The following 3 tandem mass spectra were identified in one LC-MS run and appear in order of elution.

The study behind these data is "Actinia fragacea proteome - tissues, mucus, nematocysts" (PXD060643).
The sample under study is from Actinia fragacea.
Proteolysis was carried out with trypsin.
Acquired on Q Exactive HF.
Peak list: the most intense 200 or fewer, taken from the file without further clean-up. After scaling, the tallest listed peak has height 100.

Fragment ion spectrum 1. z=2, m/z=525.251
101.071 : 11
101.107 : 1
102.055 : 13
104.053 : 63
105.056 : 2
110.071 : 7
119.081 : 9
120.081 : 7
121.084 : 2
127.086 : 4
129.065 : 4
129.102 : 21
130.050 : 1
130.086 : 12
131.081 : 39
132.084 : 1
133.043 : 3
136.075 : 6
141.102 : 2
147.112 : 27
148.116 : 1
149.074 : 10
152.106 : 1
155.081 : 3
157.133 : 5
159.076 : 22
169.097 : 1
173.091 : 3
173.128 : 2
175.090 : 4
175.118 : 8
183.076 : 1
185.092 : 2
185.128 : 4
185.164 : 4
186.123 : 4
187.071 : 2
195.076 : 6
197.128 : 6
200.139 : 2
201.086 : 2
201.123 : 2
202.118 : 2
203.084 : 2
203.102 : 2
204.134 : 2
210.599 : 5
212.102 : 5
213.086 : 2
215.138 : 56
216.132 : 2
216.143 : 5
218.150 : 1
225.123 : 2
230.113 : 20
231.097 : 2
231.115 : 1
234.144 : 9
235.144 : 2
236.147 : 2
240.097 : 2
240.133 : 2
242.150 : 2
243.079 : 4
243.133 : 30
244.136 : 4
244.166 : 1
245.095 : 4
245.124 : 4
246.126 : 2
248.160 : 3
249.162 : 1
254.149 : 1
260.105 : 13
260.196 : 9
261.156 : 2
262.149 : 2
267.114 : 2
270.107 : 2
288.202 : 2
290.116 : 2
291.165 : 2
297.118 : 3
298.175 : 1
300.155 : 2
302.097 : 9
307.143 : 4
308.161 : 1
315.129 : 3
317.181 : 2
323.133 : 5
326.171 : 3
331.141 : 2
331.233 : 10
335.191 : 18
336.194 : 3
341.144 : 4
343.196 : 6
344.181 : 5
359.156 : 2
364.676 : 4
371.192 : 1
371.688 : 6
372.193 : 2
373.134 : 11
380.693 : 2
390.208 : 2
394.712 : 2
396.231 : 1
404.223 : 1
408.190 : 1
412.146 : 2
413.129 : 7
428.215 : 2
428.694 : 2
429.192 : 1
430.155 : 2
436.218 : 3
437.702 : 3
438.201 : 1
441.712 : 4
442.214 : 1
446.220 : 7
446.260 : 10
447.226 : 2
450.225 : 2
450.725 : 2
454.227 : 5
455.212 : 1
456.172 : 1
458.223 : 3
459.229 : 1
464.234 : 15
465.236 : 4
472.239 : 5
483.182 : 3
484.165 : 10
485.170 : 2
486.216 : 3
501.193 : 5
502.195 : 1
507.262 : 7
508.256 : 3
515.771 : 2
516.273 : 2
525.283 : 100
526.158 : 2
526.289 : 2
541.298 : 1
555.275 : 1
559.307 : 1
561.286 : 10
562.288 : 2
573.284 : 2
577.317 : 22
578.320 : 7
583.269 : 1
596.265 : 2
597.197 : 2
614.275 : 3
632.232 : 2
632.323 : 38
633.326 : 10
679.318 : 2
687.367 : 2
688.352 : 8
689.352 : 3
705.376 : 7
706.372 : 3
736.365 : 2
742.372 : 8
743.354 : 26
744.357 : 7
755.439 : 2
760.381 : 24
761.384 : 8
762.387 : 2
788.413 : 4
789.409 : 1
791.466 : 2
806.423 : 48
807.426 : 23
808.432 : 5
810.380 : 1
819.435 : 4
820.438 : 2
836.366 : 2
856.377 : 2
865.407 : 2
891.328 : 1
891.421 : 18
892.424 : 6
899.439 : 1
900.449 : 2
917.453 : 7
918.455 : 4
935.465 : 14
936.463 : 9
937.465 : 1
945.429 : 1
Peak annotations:
ion	m/z
y1	147.112
y2	260.196
y3	331.233
y4	446.260
y5	561.286
y6	632.323
y7	760.381
y7^2	380.693
y8	891.421
b2	159.076
b3	290.116
y1-H2O	129.102
y1-NH3	130.086
y7-H2O	742.372
y7-NH3	743.354
y7-H2O^2	371.688
y8-NH3^2	437.702
y9-NH3	945.429
a2	131.081
int DAI	300.155
int ADD	302.097
int QAD	315.129
int AMQ	331.141
int ADDA	373.134
int QADD	430.155
imm(Q)	101.071
imm(K)	101.107
imm(M)	104.053
imm(M) 13C	105.056
a2 13C	132.084
y1 13C	148.116
y7-H2O^2 13C	372.193
y8-NH3^2 13C	438.201
y5 13C	562.288
y6 13C	633.326
y7-NH3 13C	744.357
y7 13C	761.384
y7 13C2	762.387
y8 13C	892.424
Best hit: SAMQADDAIK (very strong, 99%)
Theoretical neutral mass: 1048.4859 Da
Further peaks fit a co-eluting peptide: LETQLETSK, 2+, precursor 524.78. Ions: y2 234.144, b2 243.133, y3 335.191, b3 344.181, y4 464.234, b4 472.239, y5 577.317, y6 705.376, y7 806.423, y8 935.465

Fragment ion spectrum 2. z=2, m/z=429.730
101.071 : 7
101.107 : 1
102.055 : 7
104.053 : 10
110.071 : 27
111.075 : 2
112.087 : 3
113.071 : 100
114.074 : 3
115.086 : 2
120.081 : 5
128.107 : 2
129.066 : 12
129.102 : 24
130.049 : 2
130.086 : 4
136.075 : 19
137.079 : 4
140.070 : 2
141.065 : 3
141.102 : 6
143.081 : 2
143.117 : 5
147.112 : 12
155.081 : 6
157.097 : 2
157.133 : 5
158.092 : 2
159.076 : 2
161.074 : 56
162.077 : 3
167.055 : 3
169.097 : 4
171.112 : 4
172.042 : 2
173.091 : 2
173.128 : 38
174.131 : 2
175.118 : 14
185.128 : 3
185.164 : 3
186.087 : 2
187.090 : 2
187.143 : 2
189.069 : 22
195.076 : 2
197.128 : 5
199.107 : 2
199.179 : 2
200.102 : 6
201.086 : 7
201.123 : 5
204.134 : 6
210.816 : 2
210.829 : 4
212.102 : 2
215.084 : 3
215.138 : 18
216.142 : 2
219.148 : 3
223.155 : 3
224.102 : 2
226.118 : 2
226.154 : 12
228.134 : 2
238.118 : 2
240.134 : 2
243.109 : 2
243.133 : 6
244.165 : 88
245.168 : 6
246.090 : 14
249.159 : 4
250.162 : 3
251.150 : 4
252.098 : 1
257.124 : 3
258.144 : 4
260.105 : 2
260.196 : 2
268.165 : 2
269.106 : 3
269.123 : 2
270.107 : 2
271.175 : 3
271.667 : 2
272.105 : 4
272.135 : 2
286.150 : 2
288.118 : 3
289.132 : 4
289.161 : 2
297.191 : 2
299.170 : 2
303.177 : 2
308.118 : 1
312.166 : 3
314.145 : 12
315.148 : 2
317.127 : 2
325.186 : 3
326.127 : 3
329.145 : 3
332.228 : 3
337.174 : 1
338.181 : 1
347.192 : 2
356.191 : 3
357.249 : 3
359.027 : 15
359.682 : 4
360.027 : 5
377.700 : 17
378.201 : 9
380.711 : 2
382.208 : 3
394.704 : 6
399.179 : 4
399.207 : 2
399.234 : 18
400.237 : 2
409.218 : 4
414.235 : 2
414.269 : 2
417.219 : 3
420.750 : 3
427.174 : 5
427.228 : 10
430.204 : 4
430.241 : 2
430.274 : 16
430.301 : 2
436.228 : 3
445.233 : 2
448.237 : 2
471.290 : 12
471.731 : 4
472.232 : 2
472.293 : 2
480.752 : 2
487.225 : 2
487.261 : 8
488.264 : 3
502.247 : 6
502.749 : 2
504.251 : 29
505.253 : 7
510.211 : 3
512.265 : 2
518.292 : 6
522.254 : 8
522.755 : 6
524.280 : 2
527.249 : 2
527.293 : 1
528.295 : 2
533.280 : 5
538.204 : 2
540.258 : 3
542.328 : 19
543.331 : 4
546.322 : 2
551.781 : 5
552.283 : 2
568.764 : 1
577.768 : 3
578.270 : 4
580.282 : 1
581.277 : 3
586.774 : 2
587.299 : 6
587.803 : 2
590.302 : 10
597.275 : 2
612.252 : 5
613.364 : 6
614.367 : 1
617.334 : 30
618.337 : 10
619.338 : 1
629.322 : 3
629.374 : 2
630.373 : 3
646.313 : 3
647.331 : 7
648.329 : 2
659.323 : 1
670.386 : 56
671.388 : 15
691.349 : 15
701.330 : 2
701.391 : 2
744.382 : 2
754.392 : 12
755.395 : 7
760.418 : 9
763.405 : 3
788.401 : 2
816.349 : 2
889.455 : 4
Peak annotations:
ion	m/z
y1	147.112
y2	244.165
y3	357.249
y4	414.269
y5	471.290
y6	542.328
y6^2	271.667
y7	613.364
y8	670.386
b2	189.069
b3	246.090
b4	317.127
y1-H2O	129.102
y1-NH3	130.086
y2-H2O	226.154
b6-H2O	427.174
b8-H2O	597.275
a2	161.074
a4	289.132
int AGG	186.087
int GAA	200.102
int GGI	228.134
int GAAG	257.124
int MGA	260.105
int GIP	268.165
int AGGI	299.170
int GGIP	325.186
imm(K)	101.107
imm(M)	104.053
a2 13C	162.077
y2 13C	245.168
y5 13C	472.293
y6 13C	543.331
y7 13C	614.367
y8 13C	671.388
Best hit: GMGAAGGIPK (very strong, 99%)
Theoretical neutral mass: 857.4429 Da
Further peaks fit a co-eluting peptide: APTGPFNR, 2+, precursor 430.22. Ions: b2 169.097, y1 175.118, y2 289.161, y3 436.228, y4 533.280, y5 590.302, y6 691.349, y7 788.401

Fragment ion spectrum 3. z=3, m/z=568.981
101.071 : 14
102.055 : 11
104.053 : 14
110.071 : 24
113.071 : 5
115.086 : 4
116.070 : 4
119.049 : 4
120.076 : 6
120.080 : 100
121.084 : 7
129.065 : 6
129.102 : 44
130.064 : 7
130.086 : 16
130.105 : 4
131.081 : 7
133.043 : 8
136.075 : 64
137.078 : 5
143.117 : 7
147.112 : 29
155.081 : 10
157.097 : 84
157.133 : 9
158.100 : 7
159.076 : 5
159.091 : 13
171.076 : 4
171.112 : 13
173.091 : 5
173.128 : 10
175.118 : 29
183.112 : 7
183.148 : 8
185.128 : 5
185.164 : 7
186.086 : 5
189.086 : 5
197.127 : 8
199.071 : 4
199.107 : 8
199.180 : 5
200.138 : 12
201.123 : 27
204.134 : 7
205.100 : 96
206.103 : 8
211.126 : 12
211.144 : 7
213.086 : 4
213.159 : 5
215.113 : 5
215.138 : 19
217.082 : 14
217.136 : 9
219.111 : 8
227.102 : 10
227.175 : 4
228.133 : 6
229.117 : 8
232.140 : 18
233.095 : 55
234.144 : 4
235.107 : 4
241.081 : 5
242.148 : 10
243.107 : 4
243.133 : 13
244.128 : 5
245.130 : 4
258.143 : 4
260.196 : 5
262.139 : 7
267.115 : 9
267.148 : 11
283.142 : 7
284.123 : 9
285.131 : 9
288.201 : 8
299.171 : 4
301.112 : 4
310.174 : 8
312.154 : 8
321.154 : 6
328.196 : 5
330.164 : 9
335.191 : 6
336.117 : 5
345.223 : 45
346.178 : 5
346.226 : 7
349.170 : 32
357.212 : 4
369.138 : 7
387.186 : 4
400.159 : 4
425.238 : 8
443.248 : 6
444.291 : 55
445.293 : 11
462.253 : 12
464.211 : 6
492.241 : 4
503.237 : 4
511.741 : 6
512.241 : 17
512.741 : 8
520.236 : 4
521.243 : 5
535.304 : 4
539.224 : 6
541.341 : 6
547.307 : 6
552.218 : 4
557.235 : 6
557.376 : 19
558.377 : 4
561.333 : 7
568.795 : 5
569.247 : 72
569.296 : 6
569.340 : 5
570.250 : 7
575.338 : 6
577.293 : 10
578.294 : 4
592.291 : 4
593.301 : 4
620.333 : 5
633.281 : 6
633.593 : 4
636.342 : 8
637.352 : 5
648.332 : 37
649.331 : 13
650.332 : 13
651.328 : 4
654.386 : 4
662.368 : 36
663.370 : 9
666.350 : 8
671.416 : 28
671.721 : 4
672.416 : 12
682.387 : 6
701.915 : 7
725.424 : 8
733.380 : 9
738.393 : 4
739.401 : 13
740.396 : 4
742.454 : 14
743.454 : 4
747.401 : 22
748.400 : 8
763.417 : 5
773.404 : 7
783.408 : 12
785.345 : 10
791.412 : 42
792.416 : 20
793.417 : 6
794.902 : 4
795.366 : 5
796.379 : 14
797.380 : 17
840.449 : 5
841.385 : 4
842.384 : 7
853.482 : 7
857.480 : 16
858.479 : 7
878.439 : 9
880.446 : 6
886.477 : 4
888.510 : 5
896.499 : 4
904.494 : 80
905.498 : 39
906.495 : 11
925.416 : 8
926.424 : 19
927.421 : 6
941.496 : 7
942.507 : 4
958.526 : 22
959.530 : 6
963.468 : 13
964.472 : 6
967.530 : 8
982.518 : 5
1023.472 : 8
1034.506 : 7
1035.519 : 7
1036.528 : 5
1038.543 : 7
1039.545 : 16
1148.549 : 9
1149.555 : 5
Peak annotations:
ion	m/z
y1	175.118
y2	232.140
y3	345.223
y4	444.291
y5	557.376
y6	671.416
y7	742.454
y8	857.480
y9	958.526
b2	244.128
b4	464.211
b5	577.293
b6	648.332
b7	747.401
b9	963.468
b10	1034.506
b11	1148.549
y2-NH3	215.113
y3-NH3	328.196
y6-NH3	654.386
y7-NH3	725.424
y8-NH3	840.449
y9-NH3	941.496
b2-NH3	227.102
b3-H2O	283.142
b3-NH3	284.123
a6	620.333
int ANL	299.171
int DAN	301.112
int DGY	336.117
int AVTD	387.186
imm(Y)	136.075
imm(Y) 13C	137.078
y3 13C	346.226
y4 13C	445.293
y5 13C	558.377
b5 13C	578.294
b6 13C	649.331
y6 13C	672.416
y7 13C	743.454
b7 13C	748.400
y8 13C	858.479
y9-NH3 13C	942.507
y9 13C	959.530
b9 13C	964.472
b10 13C	1035.519
b10 13C2	1036.528
b11 13C	1149.555
Best hit: KDGYLAVTDANLVLGR (very strong, 99%)
Theoretical neutral mass: 1703.9206 Da